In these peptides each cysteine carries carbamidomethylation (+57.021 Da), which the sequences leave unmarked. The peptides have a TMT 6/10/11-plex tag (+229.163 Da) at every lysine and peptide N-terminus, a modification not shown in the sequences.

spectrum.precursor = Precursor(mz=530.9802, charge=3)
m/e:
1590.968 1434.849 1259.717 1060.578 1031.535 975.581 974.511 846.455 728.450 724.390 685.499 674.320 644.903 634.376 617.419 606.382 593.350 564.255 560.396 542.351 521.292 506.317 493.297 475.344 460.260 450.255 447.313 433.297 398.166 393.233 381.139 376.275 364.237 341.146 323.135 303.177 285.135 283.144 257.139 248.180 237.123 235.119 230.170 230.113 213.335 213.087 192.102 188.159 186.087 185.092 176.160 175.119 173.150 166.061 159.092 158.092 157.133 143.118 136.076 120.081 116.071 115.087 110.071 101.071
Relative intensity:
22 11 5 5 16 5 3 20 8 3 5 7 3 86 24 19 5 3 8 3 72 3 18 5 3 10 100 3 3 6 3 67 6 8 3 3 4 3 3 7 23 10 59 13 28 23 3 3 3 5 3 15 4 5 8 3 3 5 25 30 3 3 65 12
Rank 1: YGALPDQGIAK - almost certain
Elemental formula: C67[13C]8H121N15[15N]2O20; Calculated mass: 1589.9183 Da; Matched intensity: 64%; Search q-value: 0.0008; Species: Homo sapiens
Ions assigned: 101.07: Q immonium | 136.08: Y immonium | 158.09: internal QG-CO | 185.09: internal PD-CO | 186.09: internal QG | 213.09: internal PD | 230.17: whole tag | 341.15: internal PDQ | 376.28: y1 | 393.23: b1 | 398.17: internal PDQG | 447.31: y2 | 450.26: b2 | 493.30: a3 | 521.29: b3 | 560.40: y3 | 606.38: a4 | 617.42: y4 | 634.38: b4 | 728.45: y5-NH3 | 846.46: b6 | 974.51: b7 | 1031.54: b8

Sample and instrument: The origin of the sample is Homo sapiens. Sample conditions: material: esophageal biopsy; multiplexed: Barrett's esophagus, paired adjacent normal and non-Barrett's control biopsies. Digest: trypsin. Measurements were performed with Q Exactive HF-X as the instrument. Where isotope peaks gave a fragment's charge, it was converted to its singly charged m/z.